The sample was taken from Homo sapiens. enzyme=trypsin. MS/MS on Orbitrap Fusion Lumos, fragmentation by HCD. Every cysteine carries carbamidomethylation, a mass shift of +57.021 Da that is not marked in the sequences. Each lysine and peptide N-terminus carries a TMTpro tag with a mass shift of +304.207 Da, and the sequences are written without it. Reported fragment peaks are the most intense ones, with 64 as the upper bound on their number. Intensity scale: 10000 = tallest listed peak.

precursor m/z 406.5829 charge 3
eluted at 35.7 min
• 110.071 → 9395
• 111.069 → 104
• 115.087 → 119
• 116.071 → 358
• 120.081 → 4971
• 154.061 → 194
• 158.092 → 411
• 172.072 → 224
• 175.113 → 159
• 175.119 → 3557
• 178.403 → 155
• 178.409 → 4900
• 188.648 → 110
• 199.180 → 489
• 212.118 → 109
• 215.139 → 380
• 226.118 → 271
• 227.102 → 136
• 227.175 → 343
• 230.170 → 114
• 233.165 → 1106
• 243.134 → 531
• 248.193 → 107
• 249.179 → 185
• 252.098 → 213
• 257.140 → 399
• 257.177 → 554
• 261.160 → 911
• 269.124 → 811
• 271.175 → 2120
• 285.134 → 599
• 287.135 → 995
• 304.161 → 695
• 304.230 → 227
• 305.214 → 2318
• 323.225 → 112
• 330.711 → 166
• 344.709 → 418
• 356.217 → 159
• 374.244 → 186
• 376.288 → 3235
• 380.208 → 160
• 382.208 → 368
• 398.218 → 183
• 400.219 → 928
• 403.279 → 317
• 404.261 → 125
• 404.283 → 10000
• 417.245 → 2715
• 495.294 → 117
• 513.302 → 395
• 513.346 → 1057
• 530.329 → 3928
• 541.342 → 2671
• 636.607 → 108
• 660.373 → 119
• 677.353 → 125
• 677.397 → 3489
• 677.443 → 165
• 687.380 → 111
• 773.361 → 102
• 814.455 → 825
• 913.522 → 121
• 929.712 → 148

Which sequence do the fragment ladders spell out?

The precursor is at m/z 406.5829, its charge is 3+, and its neutral mass is 1216.727 Da.

y series from the C-terminal end, starting value H2O + H+ (19.018):
y1 175.119: +156.101 = R
y2 304.161: +129.042 = E
y3 417.245: +113.084 = L/I
y4 530.329: +113.084 = L/I
y5 677.397: +147.068 = F
y6 814.455: +137.058 = H
Difference between MH+ and the last y ion: 403.28 = V with the terminal +304.21

b series read N-terminus first; origin at a proton (1.007):
b1 404.283: +403.276 = V with the terminal +304.21
b2 541.342: +137.059 = H

The sequence assigned to this spectrum is VHFLLER, and its computed mass is 1216.725 Da. The masses do not tell L from I, so that choice is not read from the ladders.

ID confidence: very high
Marked peaks: 404.283 b1 | 110.071 imm(H) | 120.081 imm(F) | 530.329 y4 | 175.119 y1 | 677.397 y5 | 376.288 a1 | 417.245 y3 | 541.342 b2 | 305.214 tag ion | 271.175 b2^2 | 233.165 int FL-CO | 513.346 a2 | 287.135 y2-NH3 | 400.219 y3-NH3 | 261.160 int FL | 814.455 y6 | 304.161 y2 | 285.134 int HF | 243.134 int LE | 199.180 int LL-CO | 344.709 b3^2 | 158.092 y1-NH3 | 257.140 int HF-CO | 513.302 y4-NH3 | 215.139 int LE-CO | 227.175 int LL | 374.244 int FLL | 398.218 int HFL | 356.217 int LLE | 660.373 y5-NH3